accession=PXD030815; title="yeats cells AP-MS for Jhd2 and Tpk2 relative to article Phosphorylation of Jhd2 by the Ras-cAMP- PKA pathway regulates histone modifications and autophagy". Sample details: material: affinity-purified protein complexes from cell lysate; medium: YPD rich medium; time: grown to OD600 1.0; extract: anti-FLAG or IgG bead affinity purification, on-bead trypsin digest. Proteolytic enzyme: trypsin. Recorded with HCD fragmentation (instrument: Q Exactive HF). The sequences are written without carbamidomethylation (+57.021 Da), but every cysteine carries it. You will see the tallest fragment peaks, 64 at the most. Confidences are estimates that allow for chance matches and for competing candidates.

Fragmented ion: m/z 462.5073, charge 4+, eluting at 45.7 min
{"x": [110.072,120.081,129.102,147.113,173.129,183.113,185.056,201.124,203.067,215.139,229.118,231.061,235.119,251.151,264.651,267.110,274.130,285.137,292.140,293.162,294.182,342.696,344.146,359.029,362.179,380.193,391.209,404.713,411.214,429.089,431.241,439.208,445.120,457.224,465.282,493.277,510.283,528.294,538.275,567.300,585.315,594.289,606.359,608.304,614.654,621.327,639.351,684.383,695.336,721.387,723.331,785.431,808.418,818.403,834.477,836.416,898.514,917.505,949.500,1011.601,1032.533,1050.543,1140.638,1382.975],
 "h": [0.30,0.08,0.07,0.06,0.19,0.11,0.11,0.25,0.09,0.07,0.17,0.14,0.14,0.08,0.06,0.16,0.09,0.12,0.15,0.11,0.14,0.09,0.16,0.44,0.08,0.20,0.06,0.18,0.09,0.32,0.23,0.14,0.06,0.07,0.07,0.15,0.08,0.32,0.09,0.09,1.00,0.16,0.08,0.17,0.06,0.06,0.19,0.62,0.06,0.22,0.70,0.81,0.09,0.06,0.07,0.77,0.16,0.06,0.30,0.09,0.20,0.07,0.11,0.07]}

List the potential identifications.
IDDLIHEIITVGPHFK
How sure: almost certain, 99%

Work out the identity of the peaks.
147.113 y1, 294.182 y2, 431.241 y3, 528.294 y4, 264.651 y4^2, 585.315 y5, 293.162 y5^2, 684.383 y6, 342.696 y6^2, 785.431 y7, 898.514 y8, 1011.601 y9, 1140.638 y10, 639.351 y11^2, 229.118 b2, 344.146 b3, 836.416 b7, 949.500 b8, 129.102 y1-H2O, 510.283 y4-H2O, 818.403 b7-H2O, 201.124 a2, 808.418 a7, 203.067 internal-DD-CO, 215.139 internal-IT, 231.061 internal-DD, 235.119 internal-PH, 251.151 internal-IH, 267.110 internal-HE, 285.137 internal-HF, 292.140 internal-GPH, 380.193 internal-IHE, 391.209 internal-VGPH, 439.208 internal-GPHF, 493.277 internal-LIHE, 110.072 imm. H, 120.081 imm. F